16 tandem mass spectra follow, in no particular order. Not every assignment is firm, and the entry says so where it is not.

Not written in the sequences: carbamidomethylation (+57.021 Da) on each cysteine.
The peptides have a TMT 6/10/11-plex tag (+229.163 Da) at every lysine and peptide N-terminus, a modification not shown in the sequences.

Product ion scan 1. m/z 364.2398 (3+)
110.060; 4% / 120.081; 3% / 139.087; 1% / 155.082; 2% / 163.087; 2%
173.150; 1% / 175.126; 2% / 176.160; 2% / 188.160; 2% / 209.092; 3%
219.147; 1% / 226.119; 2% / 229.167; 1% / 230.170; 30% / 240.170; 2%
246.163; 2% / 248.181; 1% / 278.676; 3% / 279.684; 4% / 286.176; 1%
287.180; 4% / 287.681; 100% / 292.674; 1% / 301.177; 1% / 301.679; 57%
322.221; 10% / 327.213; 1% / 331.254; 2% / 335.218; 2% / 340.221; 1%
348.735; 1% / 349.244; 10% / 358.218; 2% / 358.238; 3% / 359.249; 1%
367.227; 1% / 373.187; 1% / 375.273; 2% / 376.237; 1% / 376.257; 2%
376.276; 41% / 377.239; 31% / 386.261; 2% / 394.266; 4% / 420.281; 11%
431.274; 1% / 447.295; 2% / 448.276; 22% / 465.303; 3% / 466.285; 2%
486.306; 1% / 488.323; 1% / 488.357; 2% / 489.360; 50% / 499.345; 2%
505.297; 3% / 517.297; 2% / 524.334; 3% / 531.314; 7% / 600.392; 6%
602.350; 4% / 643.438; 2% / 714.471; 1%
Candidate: VLGVFLLT
Confidence in the match: 0.35
Peak assignments: b3 (499.345); precursor-18^3 (358.238); Imm-F (120.081); whole tag (230.170)

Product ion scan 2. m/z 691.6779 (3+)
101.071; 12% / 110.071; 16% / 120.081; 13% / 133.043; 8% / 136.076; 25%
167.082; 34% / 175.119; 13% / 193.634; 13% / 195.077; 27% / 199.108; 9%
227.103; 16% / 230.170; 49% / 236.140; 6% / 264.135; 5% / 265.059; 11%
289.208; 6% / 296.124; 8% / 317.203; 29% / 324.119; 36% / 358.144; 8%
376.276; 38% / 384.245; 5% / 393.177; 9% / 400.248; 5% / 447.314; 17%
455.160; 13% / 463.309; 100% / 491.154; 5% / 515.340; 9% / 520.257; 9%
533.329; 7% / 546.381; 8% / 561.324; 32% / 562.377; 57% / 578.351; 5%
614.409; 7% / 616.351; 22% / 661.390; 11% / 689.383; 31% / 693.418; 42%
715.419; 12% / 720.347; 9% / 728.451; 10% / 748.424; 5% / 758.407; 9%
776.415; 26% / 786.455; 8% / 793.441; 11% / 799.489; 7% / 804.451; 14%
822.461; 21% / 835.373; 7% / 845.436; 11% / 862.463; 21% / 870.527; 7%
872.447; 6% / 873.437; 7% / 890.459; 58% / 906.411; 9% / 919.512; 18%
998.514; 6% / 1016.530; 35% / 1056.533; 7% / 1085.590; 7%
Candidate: SPFQSNPS[Phospho]PEMVSK
Confidence in the match: 0.99
Molecular formula: C82[13C]8H144N19[15N]2O30PS | Monoisotopic mass: 2072.0055 Da | Taxon: Rattus norvegicus
Peak assignments: y1 (376.276); y2 (463.309); y3 (562.377); y4 (693.418); y5 (822.461); y6 (919.512); b1 (317.203); b3 (561.324); b4 (689.383); b5 (776.415); b6 (890.459); y5-18 (804.451); y8-98 (1085.590); b5-18 (758.407); b6-18 (872.447); b6-17 (873.437); b8-98 (1056.533); a1 (289.208); a3 (533.329); a4 (661.390); a5 (748.424); a6 (862.463); int. PE-28 (199.108); int. PE (227.103); int. PS[Phospho] (265.059); int. PEM (358.144); int. PS[Phospho]PE (491.154); Imm-Q (101.071); Imm-F (120.081); whole tag (230.170)

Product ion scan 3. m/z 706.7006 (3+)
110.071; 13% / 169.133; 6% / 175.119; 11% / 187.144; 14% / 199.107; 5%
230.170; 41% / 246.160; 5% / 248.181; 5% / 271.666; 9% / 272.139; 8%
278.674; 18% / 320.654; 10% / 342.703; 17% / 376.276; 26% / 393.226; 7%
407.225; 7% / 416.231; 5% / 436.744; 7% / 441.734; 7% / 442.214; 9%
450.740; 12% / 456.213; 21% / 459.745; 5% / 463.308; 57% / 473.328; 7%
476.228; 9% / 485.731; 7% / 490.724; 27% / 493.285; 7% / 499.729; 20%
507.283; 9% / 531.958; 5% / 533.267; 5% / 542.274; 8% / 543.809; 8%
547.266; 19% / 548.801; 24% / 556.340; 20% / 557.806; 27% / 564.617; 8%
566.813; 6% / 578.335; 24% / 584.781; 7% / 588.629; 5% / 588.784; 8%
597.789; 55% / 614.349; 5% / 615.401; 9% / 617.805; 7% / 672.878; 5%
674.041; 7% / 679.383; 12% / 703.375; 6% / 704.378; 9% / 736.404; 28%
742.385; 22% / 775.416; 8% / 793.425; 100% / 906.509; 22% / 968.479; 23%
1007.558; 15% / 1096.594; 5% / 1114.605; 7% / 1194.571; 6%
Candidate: RST[Phospho]QESLTIGGTDSK
Confidence in the match: 0.60
Alternative assignments: RS[Phospho]TQESLTIGGTDSK, 0.40
Taxon: Rattus norvegicus
Peak assignments, taking the likeliest candidate: y1 (376.276); y2 (463.308); y3 (578.335); y4 (679.383); y5 (736.404); y6 (793.425); y7 (906.509); y8 (1007.558); b5^2 (456.213); b6^2 (499.729); y6-18 (775.416); b3-98 (556.340); b3-98^2 (278.674); b4-98^2 (342.703); b5-98^2 (407.225); b6-98^2 (450.740); b6-18^2 (490.724); b7-98^2 (507.283); b7-18^2 (547.266); b8-98 (1114.605); b8-18 (1194.571); b8-98^2 (557.806); b8-18^2 (597.789); b9-98^2 (614.349); precursor-98^3 (674.041); whole tag (230.170)

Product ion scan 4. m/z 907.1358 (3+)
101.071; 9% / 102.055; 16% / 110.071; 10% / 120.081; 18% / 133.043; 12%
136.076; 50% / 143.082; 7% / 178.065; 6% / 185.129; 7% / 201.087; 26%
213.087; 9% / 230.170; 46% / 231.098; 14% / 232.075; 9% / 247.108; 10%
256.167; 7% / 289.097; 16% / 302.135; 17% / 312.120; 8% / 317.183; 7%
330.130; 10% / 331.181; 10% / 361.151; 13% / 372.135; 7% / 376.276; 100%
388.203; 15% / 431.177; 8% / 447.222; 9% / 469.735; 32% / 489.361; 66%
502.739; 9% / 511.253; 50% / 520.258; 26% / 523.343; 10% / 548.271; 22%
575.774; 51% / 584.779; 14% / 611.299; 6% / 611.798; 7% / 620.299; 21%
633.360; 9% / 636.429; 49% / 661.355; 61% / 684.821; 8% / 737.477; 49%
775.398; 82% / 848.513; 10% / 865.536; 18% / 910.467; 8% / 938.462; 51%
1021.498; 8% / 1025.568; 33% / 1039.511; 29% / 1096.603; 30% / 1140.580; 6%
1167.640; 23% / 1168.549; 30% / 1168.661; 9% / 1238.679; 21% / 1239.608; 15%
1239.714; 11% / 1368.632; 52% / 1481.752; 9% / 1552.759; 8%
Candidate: GCTINYTEAEIAAACQTFLK
Confidence in the match: 0.99
Molecular formula: C113[13C]8H193N27[15N]2O37S2 | Monoisotopic mass: 2718.3763 Da
Peak assignments: y1 (376.276); y2 (489.361); y3 (636.429); y4 (737.477); y5 (865.536); y6 (1025.568); y7 (1096.603); y8 (1167.640); y9 (1238.679); b2 (447.222); b3 (548.271); b4 (661.355); b5 (775.398); b6 (938.462); b7 (1039.511); b8 (1168.549); b10 (1368.632); b12 (1552.759); y5-17 (848.513); b7-18 (1021.498); a4 (633.360); a6 (910.467); int. AA (143.082); int. IA (185.129); int. EA (201.087); int. TE-18 (213.087); int. TE (231.098); int. AC (232.075); int. IAA (256.167); int. CQ (289.097); int. TEA (302.135); int. EAE-18 (312.120); int. EAE (330.130); int. TEAE (431.177); Imm-Q (101.071); Imm-E (102.055); Imm-F (120.081); Imm-C(cam) (133.043); Imm-Y (136.076); whole tag (230.170)

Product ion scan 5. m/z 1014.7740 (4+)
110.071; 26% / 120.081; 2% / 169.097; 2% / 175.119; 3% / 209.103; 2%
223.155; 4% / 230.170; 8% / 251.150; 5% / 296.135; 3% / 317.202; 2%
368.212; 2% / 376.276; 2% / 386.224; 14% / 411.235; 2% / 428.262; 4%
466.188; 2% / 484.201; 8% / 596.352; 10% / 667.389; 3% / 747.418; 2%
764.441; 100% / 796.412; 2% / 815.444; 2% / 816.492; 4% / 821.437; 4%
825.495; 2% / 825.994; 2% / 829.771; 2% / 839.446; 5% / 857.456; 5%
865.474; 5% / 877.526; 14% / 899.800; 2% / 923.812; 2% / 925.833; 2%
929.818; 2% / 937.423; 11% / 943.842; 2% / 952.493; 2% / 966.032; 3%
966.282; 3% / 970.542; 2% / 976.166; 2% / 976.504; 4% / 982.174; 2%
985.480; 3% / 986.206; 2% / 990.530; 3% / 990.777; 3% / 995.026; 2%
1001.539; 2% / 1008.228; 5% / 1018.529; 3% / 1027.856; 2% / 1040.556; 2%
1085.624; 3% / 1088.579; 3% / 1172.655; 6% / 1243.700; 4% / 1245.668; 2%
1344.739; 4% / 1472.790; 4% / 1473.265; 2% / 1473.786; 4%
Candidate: SS[Phospho]PQLDPLRKS[Phospho]PTMEQAVQTASAHLPAPAPVGR
Confidence in the match: 0.85
Molecular formula: C164[13C]8H287N47[15N]2O57P2S | Monoisotopic mass: 4055.0470 Da
Peak assignments: y1 (175.119); y4 (428.262); y6 (596.352); y7 (667.389); y8 (764.441); y9 (877.526); y11 (1085.624); y12 (1172.655); y13 (1243.700); y14 (1344.739); y15 (1472.790); y27^3 (1040.556); b1 (317.202); b2 (484.201); b6 (937.423); y4-17 (411.235); y8-17 (747.418); b2-98 (386.224); b2-18 (466.188); b6-98 (839.446); b11-98^2 (865.474); int. PA (169.097); int. AH (209.103); int. HL-28 (223.155); int. HL (251.150); int. SAH (296.135); Imm-H (110.071); whole tag (230.170); y15 M+1 (1473.786)

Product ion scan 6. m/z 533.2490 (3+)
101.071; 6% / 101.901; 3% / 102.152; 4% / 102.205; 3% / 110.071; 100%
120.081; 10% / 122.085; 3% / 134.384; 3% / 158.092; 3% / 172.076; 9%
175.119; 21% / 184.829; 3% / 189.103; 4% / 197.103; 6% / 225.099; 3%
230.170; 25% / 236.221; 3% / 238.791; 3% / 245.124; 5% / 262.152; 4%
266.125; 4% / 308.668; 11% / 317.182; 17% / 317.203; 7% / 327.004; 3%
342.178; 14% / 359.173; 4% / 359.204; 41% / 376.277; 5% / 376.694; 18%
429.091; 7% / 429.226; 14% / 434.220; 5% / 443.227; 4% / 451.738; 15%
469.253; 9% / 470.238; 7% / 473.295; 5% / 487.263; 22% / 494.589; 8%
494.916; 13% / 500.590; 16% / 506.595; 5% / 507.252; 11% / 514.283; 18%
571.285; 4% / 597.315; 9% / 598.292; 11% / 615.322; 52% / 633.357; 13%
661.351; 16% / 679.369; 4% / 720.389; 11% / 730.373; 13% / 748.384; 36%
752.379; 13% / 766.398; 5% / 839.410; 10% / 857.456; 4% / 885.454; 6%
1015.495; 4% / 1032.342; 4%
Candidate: SQS[Phospho]FSHQQPSR
Confidence in the match: 0.95
Molecular formula: C61[13C]4H102N20[15N]O24P | Monoisotopic mass: 1596.7249 Da
Peak assignments: y1 (175.119); y2 (262.152); y3 (359.204); y4 (487.263); y5 (615.322); y6 (752.379); y6^2 (376.694); y7 (839.410); b1 (317.203); y1-17 (158.092); y2-17 (245.124); y3-17 (342.178); y4-18 (469.253); y4-17 (470.238); y5-18 (597.315); y5-17 (598.292); b3-98 (514.283); b4-98 (661.351); b5-98 (748.384); b6-98^2 (443.227); b7-98^2 (507.252); b8-98^2 (571.285); precursor-98^3 (500.590); int. SH-28 (197.103); int. SH (225.099); int. HQ (266.125); Imm-Q (101.071); Imm-H (110.071); Imm-F (120.081); whole tag (230.170)

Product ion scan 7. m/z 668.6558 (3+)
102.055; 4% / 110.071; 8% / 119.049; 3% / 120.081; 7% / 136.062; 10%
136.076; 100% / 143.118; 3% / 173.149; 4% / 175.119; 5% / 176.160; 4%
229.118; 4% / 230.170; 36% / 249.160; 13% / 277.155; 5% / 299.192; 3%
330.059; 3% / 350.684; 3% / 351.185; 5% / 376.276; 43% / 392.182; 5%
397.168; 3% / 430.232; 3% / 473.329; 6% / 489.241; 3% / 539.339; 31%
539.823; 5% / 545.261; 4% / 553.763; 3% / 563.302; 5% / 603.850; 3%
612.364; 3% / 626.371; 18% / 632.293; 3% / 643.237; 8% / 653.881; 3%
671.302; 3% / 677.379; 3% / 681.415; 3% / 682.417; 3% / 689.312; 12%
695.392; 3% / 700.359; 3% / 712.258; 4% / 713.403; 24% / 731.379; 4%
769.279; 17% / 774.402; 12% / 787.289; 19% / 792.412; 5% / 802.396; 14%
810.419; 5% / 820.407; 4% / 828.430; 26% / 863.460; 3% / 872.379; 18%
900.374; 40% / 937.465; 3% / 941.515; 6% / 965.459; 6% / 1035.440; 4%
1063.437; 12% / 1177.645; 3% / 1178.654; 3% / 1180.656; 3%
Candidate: S[Phospho]MDSGIYLDSSYK
Confidence in the match: 0.99
Molecular formula: C79[13C]8H137N16[15N]2O31PS | Monoisotopic mass: 2002.9365 Da | Taxon: Rattus norvegicus
Peak assignments: y1 (376.276); y2 (539.339); y3 (626.371); y4 (713.403); y5 (828.430); y6 (941.515); b1 (397.168); b3 (643.237); b5 (787.289); b6 (900.374); b7 (1063.437); y4-18 (695.392); y5-18 (810.419); b2-98 (430.232); b3-98 (545.261); b4-98 (632.293); b4-18 (712.258); b5-98 (689.312); b5-18 (769.279); b6-98 (802.396); b7-98 (965.459); a6 (872.379); a7 (1035.440); int. LD (229.118); int. IY-28 (249.160); int. IY (277.155); int. YLD (392.182); Imm-Y (136.076); whole tag (230.170)

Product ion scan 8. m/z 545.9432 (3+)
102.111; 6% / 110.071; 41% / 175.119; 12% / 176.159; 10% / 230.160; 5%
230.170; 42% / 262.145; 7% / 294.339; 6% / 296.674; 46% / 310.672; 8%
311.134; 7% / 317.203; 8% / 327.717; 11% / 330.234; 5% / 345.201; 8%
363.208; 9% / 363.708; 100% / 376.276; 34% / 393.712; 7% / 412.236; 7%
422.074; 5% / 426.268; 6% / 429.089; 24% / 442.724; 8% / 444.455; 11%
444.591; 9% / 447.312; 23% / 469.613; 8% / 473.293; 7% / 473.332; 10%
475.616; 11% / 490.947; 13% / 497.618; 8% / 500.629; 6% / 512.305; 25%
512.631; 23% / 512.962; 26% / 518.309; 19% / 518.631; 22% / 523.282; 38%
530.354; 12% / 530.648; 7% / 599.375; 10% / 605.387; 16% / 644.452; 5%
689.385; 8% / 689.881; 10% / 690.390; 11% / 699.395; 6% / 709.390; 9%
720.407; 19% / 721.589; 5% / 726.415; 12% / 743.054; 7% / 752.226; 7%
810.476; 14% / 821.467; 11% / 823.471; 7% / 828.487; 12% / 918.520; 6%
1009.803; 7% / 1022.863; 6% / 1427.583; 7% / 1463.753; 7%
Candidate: SHS[Phospho]PPTDGTAK
Confidence in the match: 0.98
Molecular formula: C61[13C]8H113N16[15N]2O25P | Monoisotopic mass: 1634.8071 Da | Taxon: Rattus norvegicus
Peak assignments: y1 (376.276); y2 (447.312); y4 (605.387); y5 (720.407); y6 (821.467); y7 (918.520); b1 (317.203); b3^2 (311.134); y3-18 (530.354); b3-98 (523.282); b3-98^2 (262.145); b4-98^2 (310.672); a2 (426.268); Imm-H (110.071); whole tag (230.170)

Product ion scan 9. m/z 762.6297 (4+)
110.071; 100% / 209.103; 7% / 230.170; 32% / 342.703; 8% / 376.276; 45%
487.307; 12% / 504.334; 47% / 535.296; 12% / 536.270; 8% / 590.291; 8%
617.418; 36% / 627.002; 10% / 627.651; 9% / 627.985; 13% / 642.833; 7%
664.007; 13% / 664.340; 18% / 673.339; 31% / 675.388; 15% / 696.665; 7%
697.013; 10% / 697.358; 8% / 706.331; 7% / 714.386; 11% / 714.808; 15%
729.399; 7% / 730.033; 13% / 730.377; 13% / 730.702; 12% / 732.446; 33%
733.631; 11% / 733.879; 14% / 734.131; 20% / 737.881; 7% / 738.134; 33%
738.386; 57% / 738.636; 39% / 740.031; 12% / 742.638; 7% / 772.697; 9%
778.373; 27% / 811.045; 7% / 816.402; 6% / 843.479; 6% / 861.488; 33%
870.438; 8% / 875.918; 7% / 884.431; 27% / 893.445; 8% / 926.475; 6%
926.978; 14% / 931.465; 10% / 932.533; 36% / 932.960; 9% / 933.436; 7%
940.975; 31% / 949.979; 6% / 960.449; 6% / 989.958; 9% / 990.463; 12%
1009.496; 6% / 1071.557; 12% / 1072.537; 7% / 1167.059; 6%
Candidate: RTQS[Phospho]SGQDGRPQEELHAEDLQK
Confidence in the match: 0.60
Alternative assignments: RT[Phospho]QSSGQDGRPQEELHAEDLQK, 0.30; RTQSS[Phospho]GQDGRPQEELHAEDLQK, 0.05
Taxon: Rattus norvegicus
Peak assignments, taking the likeliest candidate: y1 (376.276); y2 (504.334); y3 (617.418); y4 (732.446); y5 (861.488); y6 (932.533); y7^2 (535.296); y14^3 (627.002); b15^2 (989.958); b18^3 (772.697); y2-17 (487.307); y5-18 (843.479); b4-98^2 (342.703); b8-98^2 (536.270); b10-98^2 (642.833); b14-98^2 (884.431); b15-98^2 (940.975); b16-98^2 (1009.496); b19-98^2 (1167.059); precursor-98^4 (738.134); int. HA (209.103); Imm-H (110.071); whole tag (230.170); precursor-98^4 M+1 (738.386); precursor-98^4 M+2 (738.636); b15^2 M+1 (990.463)

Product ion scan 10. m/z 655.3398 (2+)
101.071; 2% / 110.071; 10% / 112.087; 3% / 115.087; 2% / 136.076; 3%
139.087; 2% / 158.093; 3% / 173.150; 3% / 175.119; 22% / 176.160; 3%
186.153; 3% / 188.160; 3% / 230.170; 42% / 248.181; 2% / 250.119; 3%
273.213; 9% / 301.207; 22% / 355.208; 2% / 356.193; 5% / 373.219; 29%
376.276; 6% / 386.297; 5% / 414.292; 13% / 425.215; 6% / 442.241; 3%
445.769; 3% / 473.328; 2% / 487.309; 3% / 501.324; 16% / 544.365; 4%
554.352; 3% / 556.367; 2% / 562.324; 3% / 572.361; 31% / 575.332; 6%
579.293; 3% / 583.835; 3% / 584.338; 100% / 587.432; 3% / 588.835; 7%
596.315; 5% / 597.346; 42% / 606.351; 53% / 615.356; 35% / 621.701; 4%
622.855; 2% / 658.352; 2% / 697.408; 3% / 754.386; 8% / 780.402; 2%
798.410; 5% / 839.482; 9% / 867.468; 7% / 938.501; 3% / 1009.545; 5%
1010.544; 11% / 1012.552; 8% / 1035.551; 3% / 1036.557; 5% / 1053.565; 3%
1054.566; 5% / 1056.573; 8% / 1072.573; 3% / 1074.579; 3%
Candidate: AISAPTS[Phospho]PTR
Confidence in the match: 0.95
Molecular formula: C50[13C]4H94N14[15N]O20P | Monoisotopic mass: 1308.6642 Da
Peak assignments: y1 (175.119); y3 (373.219); b1 (301.207); b2 (414.292); b3 (501.324); b4 (572.361); y1-17 (158.093); y3-18 (355.208); y3-17 (356.193); y4-98 (442.241); y8-98 (798.410); b4-18 (554.352); b7-98 (839.482); a1 (273.213); a2 (386.297); a3 (473.328); a4 (544.365); precursor-98^2 (606.351); Imm-R-17 (112.087); whole tag (230.170)

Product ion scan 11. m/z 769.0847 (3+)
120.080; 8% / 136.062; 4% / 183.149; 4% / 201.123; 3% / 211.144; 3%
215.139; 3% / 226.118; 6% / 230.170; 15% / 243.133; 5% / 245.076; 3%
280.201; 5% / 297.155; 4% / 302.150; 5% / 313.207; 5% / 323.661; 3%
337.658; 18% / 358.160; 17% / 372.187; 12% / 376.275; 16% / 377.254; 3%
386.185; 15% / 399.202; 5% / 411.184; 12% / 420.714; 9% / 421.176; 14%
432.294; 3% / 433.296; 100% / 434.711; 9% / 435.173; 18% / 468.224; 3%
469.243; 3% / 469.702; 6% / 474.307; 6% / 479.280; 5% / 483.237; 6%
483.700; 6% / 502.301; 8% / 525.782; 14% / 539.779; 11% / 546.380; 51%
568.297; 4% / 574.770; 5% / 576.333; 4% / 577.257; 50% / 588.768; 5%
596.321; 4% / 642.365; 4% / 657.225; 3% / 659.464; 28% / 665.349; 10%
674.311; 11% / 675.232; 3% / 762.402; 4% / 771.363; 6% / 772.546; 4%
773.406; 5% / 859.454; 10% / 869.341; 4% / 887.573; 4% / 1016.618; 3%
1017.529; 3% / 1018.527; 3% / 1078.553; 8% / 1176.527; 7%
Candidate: T[Phospho]PS[Phospho]PPPPILEDIILGK
Confidence in the match: 0.99
Molecular formula: C95[13C]8H173N19[15N]2O33P2 | Monoisotopic mass: 2304.2189 Da
Peak assignments: y1 (376.275); y2 (433.296); y3 (546.380); y4 (659.464); y5 (772.546); y6 (887.573); y7 (1016.618); b1 (411.184); b3 (675.232); b5 (869.341); b8 (1176.527); b3-98 (577.257); b3-18 (657.225); b4-98 (674.311); b5-98 (771.363); b8-98 (1078.553); int. PI-28 (183.149); int. PI (211.144); int. LE-28 (215.139); int. LE (243.133); int. ED (245.076); int. LED (358.160); int. PPPPI (502.301); int. PILED (568.297); int. PPILED (665.349); whole tag (230.170)

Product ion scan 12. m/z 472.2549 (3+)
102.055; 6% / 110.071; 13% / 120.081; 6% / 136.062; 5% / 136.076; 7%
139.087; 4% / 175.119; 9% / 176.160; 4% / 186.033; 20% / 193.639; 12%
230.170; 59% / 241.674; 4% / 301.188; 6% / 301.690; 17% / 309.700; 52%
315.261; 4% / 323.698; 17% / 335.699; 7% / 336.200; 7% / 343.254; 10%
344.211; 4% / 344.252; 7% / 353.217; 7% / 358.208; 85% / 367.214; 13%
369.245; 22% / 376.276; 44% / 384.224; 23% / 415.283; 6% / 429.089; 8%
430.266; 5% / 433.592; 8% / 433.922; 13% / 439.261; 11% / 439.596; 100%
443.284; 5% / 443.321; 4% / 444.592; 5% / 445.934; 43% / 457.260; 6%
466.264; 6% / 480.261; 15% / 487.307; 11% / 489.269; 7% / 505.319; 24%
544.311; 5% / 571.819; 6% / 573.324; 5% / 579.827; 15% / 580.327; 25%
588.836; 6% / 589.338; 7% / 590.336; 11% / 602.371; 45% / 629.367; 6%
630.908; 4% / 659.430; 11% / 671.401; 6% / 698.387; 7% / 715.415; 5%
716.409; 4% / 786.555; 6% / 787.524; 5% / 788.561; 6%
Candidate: RPYS[Phospho]PEK
Confidence in the match: 0.99
Molecular formula: C55[13C]8H102N13[15N]2O19P | Monoisotopic mass: 1413.7423 Da | Taxon: Rattus norvegicus
Peak assignments: y1 (376.276); y2 (505.319); y3 (602.371); y3^2 (301.690); b1^2 (193.639); b3^2 (323.698); y2-18 (487.307); y4-98^2 (336.200); b3-17 (629.367); b4-98 (715.415); b4-98^2 (358.208); precursor-98^3 (439.596); Imm-E (102.055); Imm-Y (136.076); whole tag (230.170)

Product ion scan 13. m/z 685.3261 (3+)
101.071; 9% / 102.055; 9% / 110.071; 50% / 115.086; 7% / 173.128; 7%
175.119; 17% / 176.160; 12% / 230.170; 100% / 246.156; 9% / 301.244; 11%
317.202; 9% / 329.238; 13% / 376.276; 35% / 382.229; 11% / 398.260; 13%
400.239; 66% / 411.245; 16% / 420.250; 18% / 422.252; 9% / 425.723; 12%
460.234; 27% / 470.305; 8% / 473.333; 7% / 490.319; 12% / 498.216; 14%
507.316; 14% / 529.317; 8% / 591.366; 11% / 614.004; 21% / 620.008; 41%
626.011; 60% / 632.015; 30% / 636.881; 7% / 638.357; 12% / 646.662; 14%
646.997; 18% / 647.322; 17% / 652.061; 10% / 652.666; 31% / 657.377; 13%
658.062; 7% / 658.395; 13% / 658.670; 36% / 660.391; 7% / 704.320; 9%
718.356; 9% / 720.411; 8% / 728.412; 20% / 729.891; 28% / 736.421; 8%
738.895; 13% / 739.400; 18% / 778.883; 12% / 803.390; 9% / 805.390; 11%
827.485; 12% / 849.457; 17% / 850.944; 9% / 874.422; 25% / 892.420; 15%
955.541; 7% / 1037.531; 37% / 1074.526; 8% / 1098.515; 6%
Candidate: ST[Phospho]PVRS[Phospho]PGGSTMMK
Confidence in the match: 0.95
Molecular formula: C74[13C]8H144N20[15N]2O30P2S2 | Monoisotopic mass: 2052.9544 Da | Taxon: Rattus norvegicus
Peak assignments: y1 (376.276); y2 (507.316); y3 (638.357); y4 (739.400); y8 (1037.531); y12^2 (778.883); b1 (317.202); b2 (498.216); b5^2 (425.723); y12-98^2 (729.891); b2-98 (400.239); b6-98^2 (460.234); precursor-98^3 (652.666); whole tag (230.170)

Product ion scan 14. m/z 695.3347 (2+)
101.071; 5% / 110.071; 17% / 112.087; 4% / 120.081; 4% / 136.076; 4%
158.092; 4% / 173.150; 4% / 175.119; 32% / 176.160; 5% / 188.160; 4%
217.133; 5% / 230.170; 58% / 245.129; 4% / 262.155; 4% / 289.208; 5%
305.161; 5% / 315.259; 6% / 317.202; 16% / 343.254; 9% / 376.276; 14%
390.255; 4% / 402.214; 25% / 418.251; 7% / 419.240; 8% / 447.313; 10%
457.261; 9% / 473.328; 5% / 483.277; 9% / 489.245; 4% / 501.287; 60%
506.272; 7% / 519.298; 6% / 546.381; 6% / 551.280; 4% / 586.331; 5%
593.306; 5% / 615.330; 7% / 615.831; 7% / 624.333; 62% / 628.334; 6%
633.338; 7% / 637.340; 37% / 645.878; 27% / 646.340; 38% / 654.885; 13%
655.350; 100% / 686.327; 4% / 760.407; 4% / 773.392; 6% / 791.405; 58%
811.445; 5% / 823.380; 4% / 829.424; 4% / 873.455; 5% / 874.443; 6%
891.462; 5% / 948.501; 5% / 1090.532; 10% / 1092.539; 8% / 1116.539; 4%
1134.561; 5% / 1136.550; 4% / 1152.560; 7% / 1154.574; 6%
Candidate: STT[Phospho]PTSSPFR
Confidence in the match: 0.98
Molecular formula: C54[13C]4H94N14[15N]O22P | Monoisotopic mass: 1388.6540 Da | Taxon: Rattus norvegicus
Peak assignments: y1 (175.119); y3 (419.240); y4 (506.272); y5 (593.306); y7 (791.405); b1 (317.202); b2 (418.251); y1-17 (158.092); y2-17 (305.161); y3-17 (402.214); y4-17 (489.245); y7-18 (773.392); y8-98 (874.443); b3-98 (501.287); b7-98 (873.455); a1 (289.208); a2 (390.255); precursor-98^2 (646.340); precursor-18^2 (686.327); Imm-R-17 (112.087); Imm-F (120.081); whole tag (230.170)

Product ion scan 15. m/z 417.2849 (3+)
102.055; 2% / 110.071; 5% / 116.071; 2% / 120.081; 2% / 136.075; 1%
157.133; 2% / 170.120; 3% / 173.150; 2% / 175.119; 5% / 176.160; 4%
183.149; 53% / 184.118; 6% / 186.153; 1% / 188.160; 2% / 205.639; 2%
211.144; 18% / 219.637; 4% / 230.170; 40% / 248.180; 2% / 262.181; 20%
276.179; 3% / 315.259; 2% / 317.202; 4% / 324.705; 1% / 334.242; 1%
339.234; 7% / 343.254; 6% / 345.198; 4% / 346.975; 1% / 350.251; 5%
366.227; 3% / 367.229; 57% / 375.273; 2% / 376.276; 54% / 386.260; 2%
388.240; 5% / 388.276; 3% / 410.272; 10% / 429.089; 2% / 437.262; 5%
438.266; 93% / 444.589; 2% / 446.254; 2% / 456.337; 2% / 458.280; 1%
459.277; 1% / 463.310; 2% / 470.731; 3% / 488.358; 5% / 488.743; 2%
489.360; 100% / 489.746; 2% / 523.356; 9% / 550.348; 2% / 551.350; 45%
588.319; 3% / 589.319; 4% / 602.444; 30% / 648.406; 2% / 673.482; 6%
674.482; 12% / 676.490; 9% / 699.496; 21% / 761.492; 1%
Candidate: HAIPIIK
Confidence in the match: 0.99
Molecular formula: C54[13C]8H106N12[15N]2O12 | Monoisotopic mass: 1248.8324 Da
Peak assignments: y1 (376.276); y2 (489.360); y3 (602.444); y4 (699.496); y4^2 (350.251); b1 (367.229); b1^2 (184.118); b2 (438.266); b2^2 (219.637); b3 (551.350); b3^2 (276.179); b4 (648.406); b4^2 (324.705); b5 (761.492); a1 (339.234); a2 (410.272); a3 (523.356); int. IP-28 (183.149); int. IP (211.144); Imm-H (110.071); whole tag (230.170)

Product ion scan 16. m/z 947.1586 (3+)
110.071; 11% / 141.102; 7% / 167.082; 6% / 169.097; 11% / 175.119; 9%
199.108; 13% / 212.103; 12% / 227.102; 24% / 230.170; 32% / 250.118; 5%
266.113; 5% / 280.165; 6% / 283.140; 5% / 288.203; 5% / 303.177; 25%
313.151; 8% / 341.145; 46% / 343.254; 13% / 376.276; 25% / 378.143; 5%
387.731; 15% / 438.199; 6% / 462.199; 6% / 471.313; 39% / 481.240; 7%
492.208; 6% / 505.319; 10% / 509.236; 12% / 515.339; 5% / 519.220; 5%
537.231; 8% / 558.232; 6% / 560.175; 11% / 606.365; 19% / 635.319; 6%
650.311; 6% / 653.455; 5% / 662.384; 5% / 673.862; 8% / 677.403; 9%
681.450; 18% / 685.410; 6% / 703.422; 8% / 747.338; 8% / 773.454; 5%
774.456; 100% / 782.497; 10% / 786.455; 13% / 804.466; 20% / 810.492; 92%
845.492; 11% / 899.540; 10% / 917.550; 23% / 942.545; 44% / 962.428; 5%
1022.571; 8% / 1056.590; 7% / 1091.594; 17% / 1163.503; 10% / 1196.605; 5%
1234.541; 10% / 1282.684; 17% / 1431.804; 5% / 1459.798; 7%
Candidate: IQPLEPDS[Phospho]PTGLPENPAPATEK
Confidence in the match: 0.98
Molecular formula: C117[13C]8H202N27[15N]2O43P | Monoisotopic mass: 2838.4458 Da | Taxon: Rattus norvegicus
Peak assignments: y1 (376.276); y2 (505.319); y3 (606.365); y4 (677.403); y5 (774.456); y5^2 (387.731); y6 (845.492); y7 (942.545); y8 (1056.590); y10 (1282.684); b1 (343.254); b2 (471.313); b4 (681.450); b5 (810.492); b7 (1022.571); b8-98 (1091.594); b12-98 (1459.798); a4 (653.455); a5 (782.497); int. PA-28 (141.102); int. PA (169.097); int. PT (199.108); int. NP (212.103); int. EP (227.102); int. NPA (283.140); int. PEN (341.145); int. PENP (438.199); int. PENPA (509.236); whole tag (230.170)

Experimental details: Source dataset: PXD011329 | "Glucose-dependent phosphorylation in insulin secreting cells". Species of origin: Rattus norvegicus. The proteins underwent trypsin digestion. The instrument in this experiment was LTQ Orbitrap Elite.